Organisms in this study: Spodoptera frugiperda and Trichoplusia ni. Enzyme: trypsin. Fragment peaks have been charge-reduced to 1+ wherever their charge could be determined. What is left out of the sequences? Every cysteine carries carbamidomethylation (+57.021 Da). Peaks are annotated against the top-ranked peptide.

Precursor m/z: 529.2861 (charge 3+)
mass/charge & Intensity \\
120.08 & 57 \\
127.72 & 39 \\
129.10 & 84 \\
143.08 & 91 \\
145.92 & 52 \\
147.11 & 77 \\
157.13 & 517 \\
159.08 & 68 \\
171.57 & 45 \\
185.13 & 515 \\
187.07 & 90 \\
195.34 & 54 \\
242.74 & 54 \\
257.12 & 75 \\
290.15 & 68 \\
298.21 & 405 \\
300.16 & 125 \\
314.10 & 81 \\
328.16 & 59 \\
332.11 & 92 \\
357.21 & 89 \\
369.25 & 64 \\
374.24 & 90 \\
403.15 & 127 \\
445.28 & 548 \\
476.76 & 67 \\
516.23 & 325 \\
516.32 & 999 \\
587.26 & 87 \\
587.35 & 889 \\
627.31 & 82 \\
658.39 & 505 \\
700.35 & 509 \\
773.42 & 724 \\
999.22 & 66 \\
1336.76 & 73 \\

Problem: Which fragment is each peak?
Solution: y1 = 147.11; y3 = 374.24; y4 = 445.28; y5 = 516.32; y6 = 587.35; y7 = 658.39; y8 = 773.42; b2 = 185.13; b3 = 298.21; b4 = 369.25; b7 = 700.35; y1-18 = 129.10; y3-17 = 357.21; a2 = 157.13; AA internal = 143.08; AD-28 internal = 159.08; AD internal = 187.07; AAN internal = 257.12; LAD internal = 300.16; AAAN internal = 328.16; ADTD internal = 403.15

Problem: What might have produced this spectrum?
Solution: ALLADTDIDAAAANLK
Probability: 99%

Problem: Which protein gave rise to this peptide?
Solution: Rabankyrin-5 isoform X1 (LOC113502827, A0A7E5WJ48, Trichoplusia ni), residues 1009 to 1024.

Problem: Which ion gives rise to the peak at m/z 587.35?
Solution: At m/z 587.35: y6, corresponding to the last 6 residues (AAANLK), charge 1+.